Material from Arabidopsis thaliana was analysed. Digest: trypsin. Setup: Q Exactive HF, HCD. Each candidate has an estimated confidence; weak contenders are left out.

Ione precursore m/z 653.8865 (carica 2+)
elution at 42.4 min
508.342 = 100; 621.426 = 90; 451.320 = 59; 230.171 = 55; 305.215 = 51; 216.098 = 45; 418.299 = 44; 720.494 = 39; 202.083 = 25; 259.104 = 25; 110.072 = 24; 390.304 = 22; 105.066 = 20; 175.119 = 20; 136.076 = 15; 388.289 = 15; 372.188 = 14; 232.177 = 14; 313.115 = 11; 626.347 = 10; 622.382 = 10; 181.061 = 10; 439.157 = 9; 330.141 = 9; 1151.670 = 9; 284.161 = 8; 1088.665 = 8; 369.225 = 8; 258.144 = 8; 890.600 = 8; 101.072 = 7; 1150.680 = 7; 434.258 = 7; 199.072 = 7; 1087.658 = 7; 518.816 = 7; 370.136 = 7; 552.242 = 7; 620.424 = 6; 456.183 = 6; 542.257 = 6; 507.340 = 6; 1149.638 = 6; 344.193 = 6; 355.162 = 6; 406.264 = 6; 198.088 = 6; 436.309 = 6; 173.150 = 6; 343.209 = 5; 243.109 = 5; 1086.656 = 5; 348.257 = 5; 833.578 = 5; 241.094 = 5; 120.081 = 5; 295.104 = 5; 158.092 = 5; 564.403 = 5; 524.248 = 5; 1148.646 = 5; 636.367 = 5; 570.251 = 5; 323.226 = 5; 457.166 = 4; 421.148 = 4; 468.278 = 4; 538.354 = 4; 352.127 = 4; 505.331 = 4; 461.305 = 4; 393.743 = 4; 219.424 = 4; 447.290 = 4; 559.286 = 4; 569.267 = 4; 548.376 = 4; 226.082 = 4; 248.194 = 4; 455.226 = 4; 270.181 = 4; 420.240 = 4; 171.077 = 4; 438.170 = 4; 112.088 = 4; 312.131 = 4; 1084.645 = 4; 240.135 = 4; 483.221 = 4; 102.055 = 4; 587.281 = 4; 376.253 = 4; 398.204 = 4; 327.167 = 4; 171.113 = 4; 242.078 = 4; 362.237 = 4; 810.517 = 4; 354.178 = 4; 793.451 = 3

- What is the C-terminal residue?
  Lysine, written K.

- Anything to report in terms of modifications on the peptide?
  Yes. Modification entry: a TMTpro tag on K10.

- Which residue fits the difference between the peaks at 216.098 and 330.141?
  Measured gap 114.043 versus residue mass 114.043: a match to asparagine (N).

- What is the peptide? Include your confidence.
  - SQNSGLVLGK(+304.21) | very strong

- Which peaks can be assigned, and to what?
  451.32 is y1, 508.34 is y2, 621.43 is y3, 720.49 is y4, 833.58 is y5, 890.60 is y6, 216.10 is b2, 330.14 is b3, 587.28 is b6, 198.09 is b2-H2O, 199.07 is b2-NH3, 312.13 is b3-H2O, 313.12 is b3-NH3, 456.18 is b5-H2O, 457.17 is b5-NH3, 569.27 is b6-H2O, 570.25 is b6-NH3, 559.29 is a6, 240.14 is internal SGL-H2O, 241.09 is internal NSG-H2O, 258.14 is internal SGL, 259.10 is internal NSG, 270.18 is internal GLV, 372.19 is internal NSGL, 101.07 is Q immonium, 305.22 is intact tag

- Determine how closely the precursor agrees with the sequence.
  The error is +0.6 ppm relative to the theoretical m/z of 653.8861.

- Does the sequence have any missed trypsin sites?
  Missed sites: 0.